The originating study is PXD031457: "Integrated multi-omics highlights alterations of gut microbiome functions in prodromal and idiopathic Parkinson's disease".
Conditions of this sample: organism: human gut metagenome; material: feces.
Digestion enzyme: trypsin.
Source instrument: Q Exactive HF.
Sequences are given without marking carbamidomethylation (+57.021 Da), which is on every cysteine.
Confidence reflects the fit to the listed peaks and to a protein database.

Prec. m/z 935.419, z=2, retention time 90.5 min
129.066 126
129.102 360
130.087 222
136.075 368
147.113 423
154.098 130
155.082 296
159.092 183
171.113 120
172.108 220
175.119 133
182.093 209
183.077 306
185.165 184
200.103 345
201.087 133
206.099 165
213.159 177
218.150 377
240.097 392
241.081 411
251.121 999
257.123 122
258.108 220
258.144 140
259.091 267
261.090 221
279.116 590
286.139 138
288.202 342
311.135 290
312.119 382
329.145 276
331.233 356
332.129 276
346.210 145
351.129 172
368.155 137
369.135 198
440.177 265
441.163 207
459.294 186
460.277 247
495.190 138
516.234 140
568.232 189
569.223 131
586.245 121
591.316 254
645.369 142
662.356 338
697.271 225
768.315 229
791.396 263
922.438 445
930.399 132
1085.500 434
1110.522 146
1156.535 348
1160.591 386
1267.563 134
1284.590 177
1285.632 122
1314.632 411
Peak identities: 147.113 = y1 +K, 218.150 = y2 +A, 331.233 = y3 +L, 460.277 = y4 +E, 591.316 = y5 +M, 662.356 = y6 +A, 791.396 = y7 +E, 922.438 = y8 +M, 1085.500 = y9 +Y, 1156.535 = y10 +A, 1284.590 = y11 +Q, 200.103 = b2 +QA, 329.145 = b3 +E, 586.245 = b5 +EQ, 129.102 = y1-18, 130.087 = y1-17, 1267.563 = y11-17, 182.093 = b2-18, 183.077 = b2-17, 311.135 = b3-18, 312.119 = b3-17, 440.177 = b4-18, 441.163 = b4-17, 568.232 = b5-18, 569.223 = b5-17, 768.315 = b7-17, 930.399 = b8-18, 172.108 = a2, 201.087 = int AE, 240.097 = int EQ-18, 241.081 = int EE-18, 257.123 = int QQ, 258.108 = int EQ, 259.091 = int EE, 261.090 = int ME, 332.129 = int MEA, 495.190 = int AYME, 136.075 = Y immonium
Possible identities:
* QAEEQQAYMEAMELAK: 0.99
Elemental formula: C78H124N20O29S2
Calculated monoisotopic mass: 1868.8285 Da
Intensity explained: 63%
Precursor neutral mass: 1868.823 Da
Order not shown by the fragments: Q1-A2, E4-Q5